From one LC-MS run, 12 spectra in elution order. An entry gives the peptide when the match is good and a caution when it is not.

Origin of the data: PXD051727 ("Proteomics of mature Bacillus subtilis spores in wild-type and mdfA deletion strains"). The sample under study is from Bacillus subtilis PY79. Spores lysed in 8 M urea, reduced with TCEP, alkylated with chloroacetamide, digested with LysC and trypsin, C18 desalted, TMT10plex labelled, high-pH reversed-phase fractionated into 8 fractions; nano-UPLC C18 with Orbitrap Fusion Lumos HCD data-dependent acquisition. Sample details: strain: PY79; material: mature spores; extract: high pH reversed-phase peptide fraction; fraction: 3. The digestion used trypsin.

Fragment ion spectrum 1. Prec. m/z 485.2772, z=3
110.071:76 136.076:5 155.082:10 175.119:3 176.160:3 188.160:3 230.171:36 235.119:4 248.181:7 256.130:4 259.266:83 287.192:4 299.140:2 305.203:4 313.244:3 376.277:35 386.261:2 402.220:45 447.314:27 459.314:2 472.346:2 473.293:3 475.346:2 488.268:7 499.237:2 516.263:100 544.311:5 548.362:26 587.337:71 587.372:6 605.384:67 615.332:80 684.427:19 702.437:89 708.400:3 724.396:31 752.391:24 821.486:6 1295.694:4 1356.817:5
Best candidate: (+229.16)-GN(+0.98)NVHPGTAK(+229.16)
Chance of being right: 98%
Annotation:
110.071 76 Imm-H
136.076 5 n/a
155.082 10 internal PG
175.119 3 n/a
176.160 3 n/a
188.160 3 n/a
230.171 36 cleaved tag
235.119 4 internal HP
248.181 7 n/a
256.130 4 internal PGT
259.266 83 n/a
287.192 4 b1
299.140 2 n/a
305.203 4 n/a
313.244 3 n/a
376.277 35 y1
386.261 2 n/a
402.220 45 b2
447.314 27 y2
459.314 2 n/a
472.346 2 n/a
473.293 3 n/a
475.346 2 n/a
488.268 7 a3
499.237 2 b3-NH3
516.263 100 b3
544.311 5 n/a
548.362 26 y3
587.337 71 a4
587.372 6 y4-H2O
605.384 67 y4
615.332 80 b4
684.427 19 y5-H2O
702.437 89 y5
708.400 3 n/a
724.396 31 a5
752.391 24 b5
821.486 6 y6-H2O
1295.694 4 n/a
1356.817 5 n/a

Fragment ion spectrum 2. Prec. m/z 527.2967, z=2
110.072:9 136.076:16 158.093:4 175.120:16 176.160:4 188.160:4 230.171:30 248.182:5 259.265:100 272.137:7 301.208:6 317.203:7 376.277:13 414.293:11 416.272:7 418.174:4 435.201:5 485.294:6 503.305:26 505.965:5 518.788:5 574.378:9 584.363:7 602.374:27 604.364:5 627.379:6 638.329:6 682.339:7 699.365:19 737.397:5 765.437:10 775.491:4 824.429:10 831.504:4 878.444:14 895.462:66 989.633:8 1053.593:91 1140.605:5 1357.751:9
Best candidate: (+229.16)-SVSVYNR
Chance of being right: 99%
Annotation:
110.072 9 n/a
136.076 16 Imm-Y
158.093 4 y1-NH3
175.120 16 y1
176.160 4 n/a
188.160 4 n/a
230.171 30 cleaved tag
248.182 5 n/a
259.265 100 n/a
272.137 7 y2-NH3
301.208 6 n/a
317.203 7 b1
376.277 13 n/a
414.293 11 n/a
416.272 7 b2
418.174 4 n/a
435.201 5 y3-NH3
485.294 6 b3-H2O
503.305 26 b3
505.965 5 n/a
518.788 5 precursor-NH3²⁺
574.378 9 a4
584.363 7 b4-H2O
602.374 27 b4
604.364 5 n/a
627.379 6 n/a
638.329 6 y5
682.339 7 n/a
699.365 19 n/a
737.397 5 y6
765.437 10 b5
775.491 4 n/a
824.429 10 n/a
831.504 4 n/a
878.444 14 n/a
895.462 66 n/a
989.633 8 n/a
1053.593 91 precursor
1140.605 5 n/a
1357.751 9 n/a

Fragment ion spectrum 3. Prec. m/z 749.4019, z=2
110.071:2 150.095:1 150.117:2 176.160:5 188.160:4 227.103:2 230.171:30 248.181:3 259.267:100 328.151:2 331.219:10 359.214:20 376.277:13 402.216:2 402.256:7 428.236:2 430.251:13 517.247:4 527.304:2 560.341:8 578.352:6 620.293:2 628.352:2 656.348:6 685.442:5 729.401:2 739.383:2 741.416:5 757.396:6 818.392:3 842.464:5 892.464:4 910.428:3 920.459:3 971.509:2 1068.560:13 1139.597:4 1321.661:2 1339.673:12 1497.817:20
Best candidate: (+229.16)-EAPETYW(+15.99)K(+229.16)
Chance of being right: 90%
Annotation:
110.071 2 n/a
150.095 1 n/a
150.117 2 n/a
176.160 5 n/a
188.160 4 n/a
227.103 2 n/a
230.171 30 cleaved tag
248.181 3 n/a
259.267 100 n/a
328.151 2 internal PET
331.219 10 a1
359.214 20 b1
376.277 13 y1
402.216 2 n/a
402.256 7 a2
428.236 2 n/a
430.251 13 b2
517.247 4 n/a
527.304 2 b3
560.341 8 y2-H2O
578.352 6 y2
620.293 2 n/a
628.352 2 a4
656.348 6 b4
685.442 5 n/a
729.401 2 a5
739.383 2 b5-H2O
741.416 5 y3
757.396 6 b5
818.392 3 n/a
842.464 5 y4
892.464 4 a6
910.428 3 n/a
920.459 3 b6
971.509 2 y5
1068.560 13 y6
1139.597 4 y7
1321.661 2 n/a
1339.673 12 n/a
1497.817 20 n/a

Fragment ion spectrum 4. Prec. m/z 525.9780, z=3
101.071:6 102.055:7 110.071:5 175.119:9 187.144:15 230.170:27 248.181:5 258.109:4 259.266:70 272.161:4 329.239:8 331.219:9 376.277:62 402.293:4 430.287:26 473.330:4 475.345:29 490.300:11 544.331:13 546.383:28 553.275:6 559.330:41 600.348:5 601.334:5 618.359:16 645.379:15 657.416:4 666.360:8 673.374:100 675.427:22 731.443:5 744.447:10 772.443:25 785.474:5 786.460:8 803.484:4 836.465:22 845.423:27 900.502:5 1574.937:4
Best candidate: (+229.16)-TVENVQEAVK(+229.16) as its M+1 isotope
Chance of being right: 99%
Annotation:
101.071 6 Imm-Q
102.055 7 Imm-E
110.071 5 n/a
175.119 9 n/a
187.144 15 n/a
230.170 27 cleaved tag
248.181 5 n/a
258.109 4 internal QE
259.266 70 n/a
272.161 4 n/a
329.239 8 n/a
331.219 9 b1
376.277 62 y1
402.293 4 a2
430.287 26 b2
473.330 4 n/a
475.345 29 y2
490.300 11 n/a
544.331 13 n/a
546.383 28 y3
553.275 6 n/a
559.330 41 b3
600.348 5 n/a
601.334 5 n/a
618.359 16 n/a
645.379 15 a4
657.416 4 y4-H2O
666.360 8 n/a
673.374 100 b4
675.427 22 y4
731.443 5 n/a
744.447 10 a5
772.443 25 b5
785.474 5 y5-H2O
786.460 8 y5-NH3
803.484 4 y5
836.465 22 n/a
845.423 27 n/a
900.502 5 b6
1574.937 4 n/a

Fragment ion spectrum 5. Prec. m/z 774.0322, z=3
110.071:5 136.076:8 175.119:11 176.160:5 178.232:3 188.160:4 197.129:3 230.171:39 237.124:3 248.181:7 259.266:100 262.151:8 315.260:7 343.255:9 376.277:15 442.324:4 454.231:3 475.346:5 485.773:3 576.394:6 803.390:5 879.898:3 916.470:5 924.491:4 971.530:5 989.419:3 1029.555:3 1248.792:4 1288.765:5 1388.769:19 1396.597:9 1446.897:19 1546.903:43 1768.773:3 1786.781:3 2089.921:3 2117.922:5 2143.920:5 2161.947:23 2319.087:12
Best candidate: none found

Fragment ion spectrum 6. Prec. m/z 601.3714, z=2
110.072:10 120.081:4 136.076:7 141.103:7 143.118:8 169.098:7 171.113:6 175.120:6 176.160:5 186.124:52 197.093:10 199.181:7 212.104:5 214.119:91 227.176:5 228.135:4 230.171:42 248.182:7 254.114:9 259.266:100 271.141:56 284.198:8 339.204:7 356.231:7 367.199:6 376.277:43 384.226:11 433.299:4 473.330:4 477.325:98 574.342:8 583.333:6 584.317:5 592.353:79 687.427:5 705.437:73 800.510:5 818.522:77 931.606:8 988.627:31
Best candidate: NVGILLDTK(+229.16)
Chance of being right: 99%
Annotation:
110.072 10 n/a
120.081 4 n/a
136.076 7 n/a
141.103 7 n/a
143.118 8 internal GI-CO
169.098 7 n/a
171.113 6 internal GI
175.120 6 n/a
176.160 5 n/a
186.124 52 a2
197.093 10 b2-NH3
199.181 7 internal IL-CO
212.104 5 n/a
214.119 91 b2
227.176 5 internal IL
228.135 4 n/a
230.171 42 cleaved tag
248.182 7 n/a
254.114 9 b3-NH3
259.266 100 n/a
271.141 56 b3
284.198 8 internal GIL
339.204 7 n/a
356.231 7 a4
367.199 6 b4-NH3
376.277 43 y1
384.226 11 b4
433.299 4 n/a
473.330 4 n/a
477.325 98 y2
574.342 8 y3-H2O
583.333 6 n/a
584.317 5 n/a
592.353 79 y3
687.427 5 y4-H2O
705.437 73 y4
800.510 5 y5-H2O
818.522 77 y5
931.606 8 y6
988.627 31 y7

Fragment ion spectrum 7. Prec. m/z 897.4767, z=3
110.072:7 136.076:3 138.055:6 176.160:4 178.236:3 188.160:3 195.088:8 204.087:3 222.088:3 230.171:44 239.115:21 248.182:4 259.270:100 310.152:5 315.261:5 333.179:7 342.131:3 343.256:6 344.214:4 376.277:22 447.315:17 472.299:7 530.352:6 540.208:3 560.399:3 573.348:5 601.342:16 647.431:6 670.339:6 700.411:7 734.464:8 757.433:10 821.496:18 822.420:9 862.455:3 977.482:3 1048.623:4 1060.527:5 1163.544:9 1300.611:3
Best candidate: THADDYK(+229.16)PEDLQNISSSIAK(+229.16)
Chance of being right: 99%
Annotation:
110.072 7 Imm-H
136.076 3 Imm-Y
138.055 6 n/a
176.160 4 n/a
178.236 3 n/a
188.160 3 n/a
195.088 8 n/a
204.087 3 b4-H2O²⁺
222.088 3 n/a
230.171 44 cleaved tag
239.115 21 b2
248.182 4 n/a
259.270 100 n/a
310.152 5 b3
315.261 5 n/a
333.179 7 n/a
342.131 3 internal PED
343.256 6 n/a
344.214 4 n/a
376.277 22 y1
447.315 17 y2
472.299 7 n/a
530.352 6 n/a
540.208 3 b5
560.399 3 y3
573.348 5 n/a
601.342 16 n/a
647.431 6 y4
670.339 6 n/a
700.411 7 n/a
734.464 8 y5
757.433 10 n/a
821.496 18 y6
822.420 9 n/a
862.455 3 n/a
977.482 3 n/a
1048.623 4 y8
1060.527 5 b7
1163.544 9 n/a
1300.611 3 n/a

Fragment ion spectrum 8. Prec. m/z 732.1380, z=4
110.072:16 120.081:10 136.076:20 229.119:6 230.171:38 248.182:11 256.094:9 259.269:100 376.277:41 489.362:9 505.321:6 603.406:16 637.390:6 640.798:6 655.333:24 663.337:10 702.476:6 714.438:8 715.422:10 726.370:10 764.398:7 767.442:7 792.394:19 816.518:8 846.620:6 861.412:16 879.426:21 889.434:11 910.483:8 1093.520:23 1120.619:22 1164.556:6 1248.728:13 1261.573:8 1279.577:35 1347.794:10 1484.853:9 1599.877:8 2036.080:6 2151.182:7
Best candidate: (+229.16)-M(+31.99)VGNYQM(+15.99)LLNHVGDDDLK(+229.16)K(+229.16)
Chance of being right: 40%
Annotation:
110.072 16 Imm-H
120.081 10 n/a
136.076 20 Imm-Y
229.119 6 n/a
230.171 38 cleaved tag
248.182 11 n/a
256.094 9 n/a
259.269 100 n/a
376.277 41 y1
489.362 9 n/a
505.321 6 n/a
603.406 16 n/a
637.390 6 n/a
640.798 6 n/a
655.333 24 n/a
663.337 10 b4
702.476 6 n/a
714.438 8 n/a
715.422 10 n/a
726.370 10 n/a
764.398 7 n/a
767.442 7 n/a
792.394 19 n/a
816.518 8 n/a
846.620 6 y3
861.412 16 n/a
879.426 21 n/a
889.434 11 n/a
910.483 8 n/a
1093.520 23 n/a
1120.619 22 n/a
1164.556 6 n/a
1248.728 13 y7
1261.573 8 n/a
1279.577 35 n/a
1347.794 10 y8
1484.853 9 y9
1599.877 8 n/a
2036.080 6 n/a
2151.182 7 n/a

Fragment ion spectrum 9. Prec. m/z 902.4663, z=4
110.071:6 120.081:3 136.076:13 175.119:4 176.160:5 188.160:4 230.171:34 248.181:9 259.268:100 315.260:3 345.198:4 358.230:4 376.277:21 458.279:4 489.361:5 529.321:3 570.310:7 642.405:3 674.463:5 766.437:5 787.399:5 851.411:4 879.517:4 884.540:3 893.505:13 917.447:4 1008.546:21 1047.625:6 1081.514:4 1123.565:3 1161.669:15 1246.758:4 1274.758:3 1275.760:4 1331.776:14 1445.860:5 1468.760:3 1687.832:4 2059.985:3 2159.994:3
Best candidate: (+229.16)-QPDPVLQ(+0.98)QM(+15.99)EQEYSAAITTNDALK(+229.16)PVSR as its M+2 isotope
Chance of being right: 50%
Close rivals: (+229.16)-QPDPVLQQM(+15.99)EQEYSAAITTN(+0.98)DALK(+229.16)PVSR as its M+2 isotope 20%; (+229.16)-QPDPVLQQM(+15.99)EQEYSAAITTNDALK(+229.16)PVSR as its M+3 isotope 10%; (+229.16)-QPDPVLQQM(+15.99)EQ(+0.98)EYSAAITTNDALK(+229.16)PVSR as its M+2 isotope 5%
Either deamidation, or the instrument picked a heavier isotope.
Annotation for the first candidate:
110.071 6 n/a
120.081 3 n/a
136.076 13 Imm-Y
175.119 4 y1
176.160 5 n/a
188.160 4 n/a
230.171 34 cleaved tag
248.181 9 n/a
259.268 100 n/a
315.260 3 n/a
345.198 4 n/a
358.230 4 b1
376.277 21 n/a
458.279 4 y4
489.361 5 n/a
529.321 3 n/a
570.310 7 b3
642.405 3 n/a
674.463 5 n/a
766.437 5 b5
787.399 5 n/a
851.411 4 n/a
879.517 4 b6
884.540 3 n/a
893.505 13 n/a
917.447 4 n/a
1008.546 21 n/a
1047.625 6 n/a
1081.514 4 n/a
1123.565 3 n/a
1161.669 15 n/a
1246.758 4 n/a
1274.758 3 n/a
1275.760 4 n/a
1331.776 14 n/a
1445.860 5 n/a
1468.760 3 n/a
1687.832 4 n/a
2059.985 3 n/a
2159.994 3 n/a

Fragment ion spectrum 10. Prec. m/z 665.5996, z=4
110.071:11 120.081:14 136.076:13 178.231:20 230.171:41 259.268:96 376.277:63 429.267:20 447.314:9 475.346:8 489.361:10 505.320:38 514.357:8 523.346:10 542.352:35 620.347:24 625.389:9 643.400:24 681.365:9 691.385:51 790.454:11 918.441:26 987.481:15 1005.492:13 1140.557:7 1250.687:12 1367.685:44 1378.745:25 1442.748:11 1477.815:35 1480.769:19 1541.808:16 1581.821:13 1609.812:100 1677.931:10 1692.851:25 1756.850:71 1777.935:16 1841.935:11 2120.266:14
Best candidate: no confident match

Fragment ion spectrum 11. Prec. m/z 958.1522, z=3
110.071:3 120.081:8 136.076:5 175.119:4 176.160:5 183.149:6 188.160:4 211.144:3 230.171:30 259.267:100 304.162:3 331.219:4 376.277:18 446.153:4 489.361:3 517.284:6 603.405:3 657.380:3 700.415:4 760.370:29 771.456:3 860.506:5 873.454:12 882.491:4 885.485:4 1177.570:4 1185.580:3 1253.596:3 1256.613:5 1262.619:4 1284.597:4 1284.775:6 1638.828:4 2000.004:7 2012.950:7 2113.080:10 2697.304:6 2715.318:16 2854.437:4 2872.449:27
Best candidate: (+229.16)-TGEAGDLPYEILQAMGDQENIK(+229.16) and a sodium ion in place of a proton (+21.982 Da), position not fixed by the fragments
Chance of being right: 90%
Annotation:
110.071 3 n/a
120.081 8 n/a
136.076 5 Imm-Y
175.119 4 n/a
176.160 5 n/a
183.149 6 n/a
188.160 4 n/a
211.144 3 n/a
230.171 30 cleaved tag
259.267 100 n/a
304.162 3 n/a
331.219 4 b1
376.277 18 y1
446.153 4 n/a
489.361 3 y2
517.284 6 b3
603.405 3 y3
657.380 3 n/a
700.415 4 n/a
760.370 29 b6
771.456 3 n/a
860.506 5 y5
873.454 12 b7
882.491 4 n/a
885.485 4 n/a
1177.570 4 n/a
1185.580 3 y8
1253.596 3 n/a
1256.613 5 y9
1262.619 4 b10
1284.597 4 n/a
1284.775 6 n/a
1638.828 4 n/a
2000.004 7 y15
2012.950 7 b17
2113.080 10 y16
2697.304 6 n/a
2715.318 16 n/a
2854.437 4 n/a
2872.449 27 precursor

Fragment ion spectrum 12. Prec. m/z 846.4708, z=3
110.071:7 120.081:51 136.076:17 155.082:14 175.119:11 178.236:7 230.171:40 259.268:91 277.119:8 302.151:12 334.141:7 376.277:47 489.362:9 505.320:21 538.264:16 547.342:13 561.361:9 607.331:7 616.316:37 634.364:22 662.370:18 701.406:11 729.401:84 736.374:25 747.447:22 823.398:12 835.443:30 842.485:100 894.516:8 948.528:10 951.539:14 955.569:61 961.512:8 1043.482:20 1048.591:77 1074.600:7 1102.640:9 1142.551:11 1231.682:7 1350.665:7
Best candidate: (+229.16)-EEQIILFESGIPGFLEEK(+229.16) as its M+1 isotope
Chance of being right: 99%
Annotation:
110.071 7 n/a
120.081 51 Imm-F
136.076 17 n/a
155.082 14 internal PG
175.119 11 n/a
178.236 7 n/a
230.171 40 cleaved tag
259.268 91 n/a
277.119 8 internal FE
302.151 12 internal PGF
334.141 7 n/a
376.277 47 y1
489.362 9 n/a
505.320 21 y2
538.264 16 n/a
547.342 13 n/a
561.361 9 n/a
607.331 7 n/a
616.316 37 b3
634.364 22 y3
662.370 18 n/a
701.406 11 a4
729.401 84 b4
736.374 25 n/a
747.447 22 y4
823.398 12 n/a
835.443 30 n/a
842.485 100 b5
894.516 8 y5
948.528 10 n/a
951.539 14 y6
955.569 61 b6
961.512 8 n/a
1043.482 20 n/a
1048.591 77 y7
1074.600 7 n/a
1102.640 9 b7
1142.551 11 n/a
1231.682 7 b8
1350.665 7 n/a